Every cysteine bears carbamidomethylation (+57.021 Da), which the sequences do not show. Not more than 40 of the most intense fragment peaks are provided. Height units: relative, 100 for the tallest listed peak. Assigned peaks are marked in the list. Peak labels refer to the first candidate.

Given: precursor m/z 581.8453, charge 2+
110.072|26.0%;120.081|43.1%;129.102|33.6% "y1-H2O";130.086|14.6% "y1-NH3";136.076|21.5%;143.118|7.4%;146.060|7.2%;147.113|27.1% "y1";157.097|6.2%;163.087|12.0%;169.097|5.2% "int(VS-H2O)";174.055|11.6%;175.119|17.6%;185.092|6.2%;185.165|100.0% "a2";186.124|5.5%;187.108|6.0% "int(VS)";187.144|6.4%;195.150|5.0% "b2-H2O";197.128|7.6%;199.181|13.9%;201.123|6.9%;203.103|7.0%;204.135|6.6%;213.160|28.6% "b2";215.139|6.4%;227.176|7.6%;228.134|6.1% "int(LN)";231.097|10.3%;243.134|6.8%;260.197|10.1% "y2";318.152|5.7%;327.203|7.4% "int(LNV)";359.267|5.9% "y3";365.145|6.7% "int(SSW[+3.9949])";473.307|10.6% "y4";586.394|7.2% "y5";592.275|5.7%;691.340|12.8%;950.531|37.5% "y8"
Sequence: IVSSW[+3.9949]LNVLK (0.85) / something else (0.15)
Modified residues: oxidation to kynurenine on W5
Formula: C54H91N13O15
Bond coverage: 6 of 9
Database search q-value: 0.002
Neutral mass: 1161.676 Da

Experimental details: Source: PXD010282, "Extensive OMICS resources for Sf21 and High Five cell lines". Species in the dataset: Spodoptera frugiperda and Trichoplusia ni. Conditions of this sample: strain: Sf21; material: cells; extract: tryptic peptides, high pH reversed-phase prefractionated; method: MaxQuant Andromeda peak list, HCD FTMS. Peptides were produced with trypsin as the protease. Fragments with a clear isotope pattern were recalculated as singly charged ions.